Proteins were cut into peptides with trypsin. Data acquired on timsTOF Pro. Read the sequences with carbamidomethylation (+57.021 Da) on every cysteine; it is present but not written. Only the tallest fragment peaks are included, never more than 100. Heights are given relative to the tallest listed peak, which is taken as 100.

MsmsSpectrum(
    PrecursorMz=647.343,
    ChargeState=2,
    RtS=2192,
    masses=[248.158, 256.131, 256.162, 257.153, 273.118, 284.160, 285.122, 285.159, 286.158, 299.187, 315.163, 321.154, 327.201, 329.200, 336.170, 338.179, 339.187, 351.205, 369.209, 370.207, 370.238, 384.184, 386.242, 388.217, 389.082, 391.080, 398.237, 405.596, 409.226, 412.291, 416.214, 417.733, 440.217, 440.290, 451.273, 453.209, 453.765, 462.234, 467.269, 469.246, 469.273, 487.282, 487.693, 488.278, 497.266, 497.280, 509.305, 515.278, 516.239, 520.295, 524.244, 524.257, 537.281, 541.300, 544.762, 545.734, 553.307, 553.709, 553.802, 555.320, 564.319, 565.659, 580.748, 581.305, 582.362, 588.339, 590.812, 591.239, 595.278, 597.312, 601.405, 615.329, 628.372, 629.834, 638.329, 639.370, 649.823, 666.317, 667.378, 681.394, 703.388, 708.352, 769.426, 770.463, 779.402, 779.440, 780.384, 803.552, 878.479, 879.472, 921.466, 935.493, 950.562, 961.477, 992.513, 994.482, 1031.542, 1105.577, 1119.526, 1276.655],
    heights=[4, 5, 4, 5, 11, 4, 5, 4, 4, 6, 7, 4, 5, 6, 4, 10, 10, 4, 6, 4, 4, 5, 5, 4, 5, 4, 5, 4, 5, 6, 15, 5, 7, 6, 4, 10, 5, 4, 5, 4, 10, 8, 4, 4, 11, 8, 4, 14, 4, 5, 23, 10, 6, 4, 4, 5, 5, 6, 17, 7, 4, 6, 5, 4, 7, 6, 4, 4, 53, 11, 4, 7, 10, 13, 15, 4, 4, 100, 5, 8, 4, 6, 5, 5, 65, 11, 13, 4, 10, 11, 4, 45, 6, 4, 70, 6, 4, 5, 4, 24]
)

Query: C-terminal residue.
R, that is, arginine.

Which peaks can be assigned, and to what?
y_2 +YR = 338.179, y_3 +D = 453.209, y_4 +A = 524.244, y_5 +A = 595.278, y_6 +A = 666.317, y_7 +L = 779.402, y_8 +V = 878.479, y_9 +G = 935.493, y_10 +G = 992.513, y_11 2+ +I = 553.307, b_5 = 416.214, b_6 +V = 515.278, b_7 +L = 628.372, y_2-NH3 = 321.154, b_3-H2O = 284.160, b_6-H2O = 497.266, b_8-H2O = 681.394, a_5 = 388.217, a_6 = 487.282, precursor-H2O 2+ = 638.329, int. SIGG = 315.163, int. IGGV = 327.201

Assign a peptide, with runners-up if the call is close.
TSIGGVLAAADYR
Confidence in the match: secure, 99%
Runners-up: none found

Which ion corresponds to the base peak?
The signal at m/z 666.317 is annotated y_6: the last 6 residues (AAADYR), charge 1+.

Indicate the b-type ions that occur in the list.
b5, b6 and b7.